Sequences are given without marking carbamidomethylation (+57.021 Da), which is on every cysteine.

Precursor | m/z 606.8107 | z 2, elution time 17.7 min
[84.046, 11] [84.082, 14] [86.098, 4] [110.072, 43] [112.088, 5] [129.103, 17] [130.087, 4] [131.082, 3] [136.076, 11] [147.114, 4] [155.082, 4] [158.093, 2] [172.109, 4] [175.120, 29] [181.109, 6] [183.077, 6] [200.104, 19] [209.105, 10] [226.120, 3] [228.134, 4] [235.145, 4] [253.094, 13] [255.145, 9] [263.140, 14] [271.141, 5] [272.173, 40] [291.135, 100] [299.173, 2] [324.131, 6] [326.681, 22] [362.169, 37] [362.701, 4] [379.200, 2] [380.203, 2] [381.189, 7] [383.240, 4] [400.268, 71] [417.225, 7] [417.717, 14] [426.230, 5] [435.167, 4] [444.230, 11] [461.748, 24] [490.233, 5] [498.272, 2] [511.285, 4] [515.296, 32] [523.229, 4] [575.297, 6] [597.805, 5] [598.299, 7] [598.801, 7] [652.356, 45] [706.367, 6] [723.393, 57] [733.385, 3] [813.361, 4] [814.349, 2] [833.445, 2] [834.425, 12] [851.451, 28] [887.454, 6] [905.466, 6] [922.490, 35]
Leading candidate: [Formyl]-YVAQAHDKPR, probability 90%
Mods: formylation on the N-terminus
Elemental formula: C53H81N17O16
Cleavages seen: 9 of 9
Observed mass: 1211.607 Da
Residues whose order the peaks leave open: none
Interpreted peaks:
b2	291.135
y3	400.268
y6	723.393
y5	652.356
H immonium	110.072
y2	272.173
b3	362.169
y8	922.490
y4	515.296
y1	175.120
y7	851.451
y8(2+)	461.748
y5(2+)	326.681
internal AQ	200.104
K-NH3 immonium	84.082
y7-NH3(2+)	417.717
a2	263.140
internal HD	253.094
y7-NH3	834.425
Q-NH3 immonium	84.046
Y immonium	136.076
internal AH	209.105
y2-NH3	255.145
internal HDK	381.189
precursor-NH3(2+) iso1	598.801
precursor-NH3(2+)	598.299
y7-H2O(2+)	417.225
y8-NH3	905.466
internal AHD	324.131
y6-NH3	706.367
internal AH-CO	181.109
R-NH3 immonium	112.088
precursor-H2O(2+)	597.805
internal AQA	271.141
b4	490.233
y7(2+)	426.230
y9(2+)	511.285
y3-NH3	383.240
b7	813.361
internal AQ-CO	172.109
y1-NH3	158.093
internal VAQ	299.173
y4-NH3	498.272
y7-H2O	833.445

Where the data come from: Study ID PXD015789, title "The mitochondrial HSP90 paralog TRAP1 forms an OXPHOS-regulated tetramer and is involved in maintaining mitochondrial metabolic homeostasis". Origin (species): Homo sapiens. The digestion used trypsin. Run on Q Exactive, fragmented with HCD.